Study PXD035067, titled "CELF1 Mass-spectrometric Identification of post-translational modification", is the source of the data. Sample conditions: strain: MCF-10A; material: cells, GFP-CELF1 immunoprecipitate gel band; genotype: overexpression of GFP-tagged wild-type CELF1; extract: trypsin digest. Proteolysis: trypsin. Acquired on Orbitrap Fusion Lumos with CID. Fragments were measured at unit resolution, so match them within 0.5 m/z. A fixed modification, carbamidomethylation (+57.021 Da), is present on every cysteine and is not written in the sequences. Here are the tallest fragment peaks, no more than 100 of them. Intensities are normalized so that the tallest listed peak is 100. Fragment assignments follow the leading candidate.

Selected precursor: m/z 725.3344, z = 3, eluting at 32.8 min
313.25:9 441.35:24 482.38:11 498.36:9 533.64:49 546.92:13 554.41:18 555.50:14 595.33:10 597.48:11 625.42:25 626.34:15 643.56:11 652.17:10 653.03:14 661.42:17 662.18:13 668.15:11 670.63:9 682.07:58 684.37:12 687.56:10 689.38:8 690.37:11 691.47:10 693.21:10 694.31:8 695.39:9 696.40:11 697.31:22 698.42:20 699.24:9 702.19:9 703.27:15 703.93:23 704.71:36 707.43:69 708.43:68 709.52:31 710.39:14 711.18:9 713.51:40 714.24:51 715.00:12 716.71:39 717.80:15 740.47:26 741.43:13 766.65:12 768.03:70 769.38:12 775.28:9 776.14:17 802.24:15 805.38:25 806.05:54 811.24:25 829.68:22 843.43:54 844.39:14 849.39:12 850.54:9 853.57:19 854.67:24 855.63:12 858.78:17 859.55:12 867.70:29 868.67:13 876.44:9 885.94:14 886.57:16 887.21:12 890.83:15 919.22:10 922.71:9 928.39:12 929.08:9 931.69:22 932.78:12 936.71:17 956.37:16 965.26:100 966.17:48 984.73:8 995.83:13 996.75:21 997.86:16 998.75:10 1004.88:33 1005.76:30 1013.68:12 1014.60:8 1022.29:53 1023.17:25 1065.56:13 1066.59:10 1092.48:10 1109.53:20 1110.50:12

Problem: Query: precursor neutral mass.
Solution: A neutral mass of 2172.981 Da follows from (m/z − 1.00728) × 3.

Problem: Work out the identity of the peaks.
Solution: 313.25: y2, 441.35: y3, 533.64: y9++, 554.41: y4, 597.48: y10++, 625.42: y5, 661.42: b12++, 682.07: y18+++, 740.47: y6, 741.43: y6 13C, 769.38: b7, 829.68: y14++, 853.57: y7, 867.70: b16++, 931.69: b17++, 936.71: y16++, 965.26: y17++, 1004.88: b18++, 1022.29: y18++, 1065.56: y9, 1066.59: y9 13C, 1109.53: b10, 1110.50: b10 13C

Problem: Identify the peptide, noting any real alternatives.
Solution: {"MNGTLDHPDQPDLDAIKM[+15.9949]F": "99%"}

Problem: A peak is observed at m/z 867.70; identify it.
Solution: What appears at m/z 867.70 is b16++, namely the first 16 residues (MNGTLDHPDQPDLDAI), charge 2+.